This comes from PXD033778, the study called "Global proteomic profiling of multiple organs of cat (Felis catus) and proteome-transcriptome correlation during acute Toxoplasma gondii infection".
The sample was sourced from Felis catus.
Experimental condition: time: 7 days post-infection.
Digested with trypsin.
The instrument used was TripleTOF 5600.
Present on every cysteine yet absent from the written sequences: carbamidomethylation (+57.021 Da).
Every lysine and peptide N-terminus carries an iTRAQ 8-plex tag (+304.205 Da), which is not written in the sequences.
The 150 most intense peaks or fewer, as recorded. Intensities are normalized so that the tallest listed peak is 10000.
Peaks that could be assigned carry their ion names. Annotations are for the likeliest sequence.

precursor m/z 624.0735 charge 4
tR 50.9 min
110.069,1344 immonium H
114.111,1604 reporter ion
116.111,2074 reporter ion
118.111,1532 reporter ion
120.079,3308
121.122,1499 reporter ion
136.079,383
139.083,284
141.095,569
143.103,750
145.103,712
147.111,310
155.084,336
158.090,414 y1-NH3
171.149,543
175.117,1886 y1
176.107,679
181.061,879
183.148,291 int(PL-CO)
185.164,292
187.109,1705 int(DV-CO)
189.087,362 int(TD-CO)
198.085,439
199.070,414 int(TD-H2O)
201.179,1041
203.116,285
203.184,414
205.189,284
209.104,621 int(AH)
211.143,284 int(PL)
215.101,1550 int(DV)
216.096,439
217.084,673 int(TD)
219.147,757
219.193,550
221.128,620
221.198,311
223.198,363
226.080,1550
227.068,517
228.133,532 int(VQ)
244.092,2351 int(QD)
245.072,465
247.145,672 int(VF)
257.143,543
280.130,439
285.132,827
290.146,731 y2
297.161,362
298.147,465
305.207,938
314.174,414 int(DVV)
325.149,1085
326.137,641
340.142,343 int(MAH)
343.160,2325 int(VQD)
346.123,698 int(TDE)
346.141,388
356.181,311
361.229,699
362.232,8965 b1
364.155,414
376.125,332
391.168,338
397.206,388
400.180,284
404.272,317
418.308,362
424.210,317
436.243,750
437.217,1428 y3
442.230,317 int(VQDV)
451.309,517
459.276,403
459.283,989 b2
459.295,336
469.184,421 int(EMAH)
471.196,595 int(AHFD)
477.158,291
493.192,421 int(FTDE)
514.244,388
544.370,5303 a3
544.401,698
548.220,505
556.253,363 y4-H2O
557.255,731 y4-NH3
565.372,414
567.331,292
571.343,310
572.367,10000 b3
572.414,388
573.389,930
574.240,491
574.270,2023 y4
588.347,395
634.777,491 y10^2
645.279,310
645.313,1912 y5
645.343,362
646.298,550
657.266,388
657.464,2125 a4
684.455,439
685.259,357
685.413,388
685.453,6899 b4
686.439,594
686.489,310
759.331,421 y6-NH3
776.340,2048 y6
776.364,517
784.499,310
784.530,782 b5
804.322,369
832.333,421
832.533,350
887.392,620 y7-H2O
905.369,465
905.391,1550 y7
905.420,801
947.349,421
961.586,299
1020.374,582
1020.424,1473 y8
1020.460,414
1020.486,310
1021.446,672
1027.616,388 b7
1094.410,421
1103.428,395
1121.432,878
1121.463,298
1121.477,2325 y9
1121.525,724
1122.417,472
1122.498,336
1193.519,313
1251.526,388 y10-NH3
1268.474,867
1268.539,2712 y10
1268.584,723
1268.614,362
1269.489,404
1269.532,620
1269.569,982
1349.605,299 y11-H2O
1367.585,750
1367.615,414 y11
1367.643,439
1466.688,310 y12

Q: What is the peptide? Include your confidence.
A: GPLLVQDVVFTDEMAHFDR
P(correct): 0.99

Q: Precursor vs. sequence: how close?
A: With a calculated m/z of 624.0742, the error comes to -1.1 ppm.

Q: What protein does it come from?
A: Catalase (CAT, P00432, Bos taurus), residues 48 to 66 (other genes whose proteins hold it: 1).

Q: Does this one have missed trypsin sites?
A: None.

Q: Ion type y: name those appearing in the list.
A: y1, y2, y3, y4, y5, y6, y7, y8, y9, y10, y11 and y12.